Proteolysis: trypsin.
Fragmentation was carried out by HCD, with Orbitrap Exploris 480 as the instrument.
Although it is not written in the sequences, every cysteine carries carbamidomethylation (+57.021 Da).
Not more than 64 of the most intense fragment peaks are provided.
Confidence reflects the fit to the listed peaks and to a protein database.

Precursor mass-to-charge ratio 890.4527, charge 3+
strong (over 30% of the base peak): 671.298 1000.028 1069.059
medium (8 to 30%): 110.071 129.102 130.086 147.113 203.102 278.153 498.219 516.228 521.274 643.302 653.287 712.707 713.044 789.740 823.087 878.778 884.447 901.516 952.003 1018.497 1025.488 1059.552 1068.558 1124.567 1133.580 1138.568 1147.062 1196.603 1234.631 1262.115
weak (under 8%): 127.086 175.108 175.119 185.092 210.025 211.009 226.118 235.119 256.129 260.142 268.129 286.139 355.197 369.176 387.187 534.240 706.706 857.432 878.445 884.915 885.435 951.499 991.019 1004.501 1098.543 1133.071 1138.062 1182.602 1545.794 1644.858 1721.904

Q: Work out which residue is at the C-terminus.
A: It is lysine (K).

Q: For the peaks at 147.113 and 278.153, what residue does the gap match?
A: Gap 131.040: methionine (M), residue mass 131.040.

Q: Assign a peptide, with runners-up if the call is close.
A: TTTTEHPSAVVEETERPGIIGSVMK
Est. probability: 0.99
Runners-up: n/a

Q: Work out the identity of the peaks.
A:
mz,ion
1000.028,y19++
671.298,b6
1069.059,y20++ isotope
278.153,y2
643.302,a6
129.102,y1-H2O
110.071,immonium H
147.113,y1
1196.603,b23++
1068.558,y20++
823.087,y23+++
1147.062,b22++
203.102,b2
1262.115,b24++
130.086,y1-NH3
1138.568,b22-H2O++ isotope
884.447,prec-H2O+++
952.003,y18++ isotope
901.516,y9
1025.488,b10
516.228,b5-H2O
521.274,y5
1133.580,y21++ isotope
1059.552,y20-H2O++
1018.497,b19++
653.287,b6-H2O
235.119,internal HP
185.092,b2-H2O
951.499,y18++
1138.062,b22-H2O++
355.197,internal PSAV
286.139,b3-H2O
534.240,b5
1133.071,y21++
175.108,a2
260.142,y2-H2O
1644.858,y15
387.187,b4-H2O
1545.794,y14
991.019,y19-H2O++
256.129,internal PSA
884.915,b16++